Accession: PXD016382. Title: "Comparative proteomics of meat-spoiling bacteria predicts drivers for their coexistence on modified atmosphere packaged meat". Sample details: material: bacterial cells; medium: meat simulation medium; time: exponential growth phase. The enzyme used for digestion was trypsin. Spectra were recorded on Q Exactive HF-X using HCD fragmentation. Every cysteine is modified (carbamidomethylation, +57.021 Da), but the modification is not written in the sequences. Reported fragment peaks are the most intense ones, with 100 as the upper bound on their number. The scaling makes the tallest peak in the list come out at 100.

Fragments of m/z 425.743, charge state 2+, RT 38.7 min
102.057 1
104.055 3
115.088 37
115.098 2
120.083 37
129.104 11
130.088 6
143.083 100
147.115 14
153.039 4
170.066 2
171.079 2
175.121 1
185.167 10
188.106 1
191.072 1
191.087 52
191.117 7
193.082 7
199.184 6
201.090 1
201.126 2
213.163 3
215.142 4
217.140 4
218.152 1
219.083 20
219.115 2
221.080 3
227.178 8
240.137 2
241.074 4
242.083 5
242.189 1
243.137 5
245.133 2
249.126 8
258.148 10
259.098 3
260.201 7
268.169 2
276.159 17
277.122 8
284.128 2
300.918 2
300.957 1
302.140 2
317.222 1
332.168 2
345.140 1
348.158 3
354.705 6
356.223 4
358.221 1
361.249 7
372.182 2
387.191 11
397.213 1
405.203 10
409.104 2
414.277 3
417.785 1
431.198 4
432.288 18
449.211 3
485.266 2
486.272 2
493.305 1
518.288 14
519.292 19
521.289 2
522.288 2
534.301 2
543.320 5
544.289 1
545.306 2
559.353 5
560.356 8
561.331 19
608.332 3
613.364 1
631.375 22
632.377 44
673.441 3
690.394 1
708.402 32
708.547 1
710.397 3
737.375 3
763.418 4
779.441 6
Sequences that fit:
* AAFEATLK | 0.99
Modified residues: none; Molecular formula: C39H63N9O12; Calculated monoisotopic mass: 849.4596 Da; Intensity explained: 48%; Bonds covered: 7 of 7; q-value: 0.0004; Organism: Carnobacterium maltaromaticum; Precursor neutral mass: 849.471 Da
Ions assigned:
m/z 102.06: imm. E
m/z 115.09: a2
m/z 120.08: imm. F
m/z 129.10: y1-H2O
m/z 130.09: y1-NH3
m/z 143.08: b2
m/z 147.12: y1
m/z 201.09: int(EA)
m/z 215.14: int(TL)
m/z 219.12: int(AF)
m/z 242.19: y2-H2O
m/z 249.13: int(FE-CO)
m/z 260.20: y2
m/z 277.12: int(FE)
m/z 284.13: int(EAT-H2O)
m/z 302.14: int(EAT)
m/z 348.16: int(AFE)
m/z 354.71: y6^2
m/z 361.25: y3
m/z 414.28: y4-H2O
m/z 432.29: y4
m/z 449.21: int(FEAT)
m/z 543.32: y5-H2O
m/z 561.33: y5
m/z 690.39: y6-H2O
m/z 708.40: y6
m/z 779.44: y7
Likely co-fragmented peptide: SMLLEEK, 2+, precursor 425.23. Ions: b2 219.08, y2 276.16, b3 332.17, y3 405.20, y4 518.29, y5 631.38